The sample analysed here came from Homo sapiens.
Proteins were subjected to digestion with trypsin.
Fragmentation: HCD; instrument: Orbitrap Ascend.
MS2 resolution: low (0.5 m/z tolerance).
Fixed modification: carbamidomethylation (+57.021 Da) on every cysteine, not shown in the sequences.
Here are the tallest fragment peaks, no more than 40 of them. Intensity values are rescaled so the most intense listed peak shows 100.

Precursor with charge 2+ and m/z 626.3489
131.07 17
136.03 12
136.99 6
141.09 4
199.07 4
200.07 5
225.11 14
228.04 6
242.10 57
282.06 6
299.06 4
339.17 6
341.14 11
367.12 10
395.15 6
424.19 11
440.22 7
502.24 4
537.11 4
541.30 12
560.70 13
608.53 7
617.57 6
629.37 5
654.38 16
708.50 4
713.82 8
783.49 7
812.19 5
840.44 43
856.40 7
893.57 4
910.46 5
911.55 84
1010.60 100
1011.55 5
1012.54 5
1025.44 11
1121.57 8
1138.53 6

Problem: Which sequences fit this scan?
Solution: LQVAGEITTGPR[+10.0083]
Confidence: 99%

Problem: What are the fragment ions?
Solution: 225.11 -> b2-NH3; 242.10 -> b2; 282.06 -> y2; 339.17 -> y3; 341.14 -> b3; 395.15 -> b4-NH3; 440.22 -> y4; 541.30 -> y5; 560.70 -> y11-H2O^2; 654.38 -> y6; 783.49 -> y7; 840.44 -> y8; 893.57 -> y9-H2O; 911.55 -> y9; 1010.60 -> y10; 1011.55 -> y10 M+1; 1121.57 -> y11-NH3; 1138.53 -> y11